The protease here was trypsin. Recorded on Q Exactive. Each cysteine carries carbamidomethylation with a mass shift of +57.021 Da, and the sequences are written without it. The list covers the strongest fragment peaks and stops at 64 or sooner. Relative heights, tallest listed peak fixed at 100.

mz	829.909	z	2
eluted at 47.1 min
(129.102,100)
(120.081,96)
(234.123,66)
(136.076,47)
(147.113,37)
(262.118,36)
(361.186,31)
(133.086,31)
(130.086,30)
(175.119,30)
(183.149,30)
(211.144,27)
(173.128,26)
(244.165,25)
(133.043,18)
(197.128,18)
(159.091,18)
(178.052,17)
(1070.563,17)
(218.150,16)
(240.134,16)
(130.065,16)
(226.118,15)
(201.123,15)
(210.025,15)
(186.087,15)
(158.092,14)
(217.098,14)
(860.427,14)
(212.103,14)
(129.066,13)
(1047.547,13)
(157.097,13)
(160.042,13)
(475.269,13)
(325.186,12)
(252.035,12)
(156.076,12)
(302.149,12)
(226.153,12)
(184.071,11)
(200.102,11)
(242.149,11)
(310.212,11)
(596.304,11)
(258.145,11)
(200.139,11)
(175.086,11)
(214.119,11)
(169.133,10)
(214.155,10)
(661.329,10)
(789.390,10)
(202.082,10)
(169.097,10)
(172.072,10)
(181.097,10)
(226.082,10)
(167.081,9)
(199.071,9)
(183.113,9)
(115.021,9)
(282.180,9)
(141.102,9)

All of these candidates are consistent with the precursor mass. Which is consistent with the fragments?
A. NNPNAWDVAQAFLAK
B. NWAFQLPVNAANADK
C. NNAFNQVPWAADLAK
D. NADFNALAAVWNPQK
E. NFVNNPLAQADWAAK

It is E, NFVNNPLAQADWAAK. A count of matched b and y ions gives 2 for A, 1 for B, 2 for C, 2 for D and 9 for E.

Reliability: 0.90
Annotation: immonium F (120.08); y1-H2O (129.10); y1-NH3 (130.09); y1 (147.11); immonium W (159.09); y2-H2O (200.14); y2-NH3 (201.12); y2 (218.15); a2 (234.12); b2 (262.12); int(PLA) (282.18); int(NPL) (325.19); b3 (361.19); y4 (475.27); int(PLAQAD) (596.30); y6 (661.33); y7 (789.39); y8 (860.43); y10 (1070.56)